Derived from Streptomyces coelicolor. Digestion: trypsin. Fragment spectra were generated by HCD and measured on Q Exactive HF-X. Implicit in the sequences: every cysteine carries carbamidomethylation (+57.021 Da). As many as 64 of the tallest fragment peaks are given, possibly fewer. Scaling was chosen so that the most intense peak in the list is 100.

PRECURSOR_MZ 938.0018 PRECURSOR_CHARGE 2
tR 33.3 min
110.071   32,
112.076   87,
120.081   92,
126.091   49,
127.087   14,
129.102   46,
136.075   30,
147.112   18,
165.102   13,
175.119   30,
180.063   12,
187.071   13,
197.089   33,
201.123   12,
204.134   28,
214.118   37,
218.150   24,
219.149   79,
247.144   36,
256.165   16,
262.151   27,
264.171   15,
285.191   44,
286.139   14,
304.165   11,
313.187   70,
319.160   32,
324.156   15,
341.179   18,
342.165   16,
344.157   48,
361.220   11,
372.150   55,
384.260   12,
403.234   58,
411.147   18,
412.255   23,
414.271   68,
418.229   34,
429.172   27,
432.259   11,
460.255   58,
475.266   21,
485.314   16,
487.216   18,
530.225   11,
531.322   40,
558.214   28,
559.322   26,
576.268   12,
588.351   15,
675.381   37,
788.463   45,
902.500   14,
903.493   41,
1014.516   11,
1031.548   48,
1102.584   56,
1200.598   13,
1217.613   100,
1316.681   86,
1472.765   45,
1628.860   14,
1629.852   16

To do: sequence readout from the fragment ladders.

A neutral mass of 1873.989 Da follows from the precursor at m/z 938.0018 with charge 2+.

y series | from C-terminus | start H2O + H+ (19.018):
y1 175.119: +156.101 = R
y2 262.151: +87.032 = S
y3 361.220: +99.069 = V
y4 475.266: +114.046 = N
y5 588.351: +113.085 = L/I
y6 675.381: +87.030 = S
y7 788.463: +113.082 = L/I
y8 903.493: +115.030 = D
y9 1031.548: +128.055 = Q
y10 1102.584: +71.036 = A
y11 1217.613: +115.029 = D
y12 1316.681: +99.068 = V
y ion 1472.765: +156.084 = tentatively R, or G + V, order unknown
y ion 1628.860: +156.095 = tentatively R, or G + V, order unknown
The whole peptide (MH+) lies 246.14 above the last y ion, matching tentatively F + V, order unknown

Series: b; read from: N-terminus; start: a proton (1.007):
b2 247.144: +246.137 = tentatively F + V, order unknown
b ion 403.234: +156.090 = tentatively R, or G + V, order unknown
b ion 460.255: +57.021 = G
b ion 559.322: +99.067 = V

Result: [246.137 Da][156.090 Da]GVVDAQDLSLNVSR, incomplete where a mass is shown. Any L could be I.

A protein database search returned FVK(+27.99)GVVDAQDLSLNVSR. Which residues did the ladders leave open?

- FV: calculated 246.137, observed 246.137
- K(+27.99): calculated 156.090, observed 156.090
Whole peptide: calculated 1873.990 Da, measured 1873.989.

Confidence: fairly high
Annotated peaks: imm(F) 120.081, y1 175.119, int(DA) 187.071, int(LS) 201.123, int(K(+27.99)G) 214.118, a2 219.149, b2 247.144, int(VK(+27.99)) 256.165, y2 262.151, int(VDA) 286.139, int(VK(+27.99)G) 313.187, y3 361.220, b3 403.234, int(VK(+27.99)GV) 412.255, a4 432.259, b4 460.255, y4 475.266, b5 559.322, y5 588.351, y6 675.381, y7 788.463, y8 903.493, y9-NH3 1014.516, y9 1031.548, y10 1102.584, y11 1217.613, y12 1316.681, y14 1472.765, y15 1628.860, y15 13C 1629.852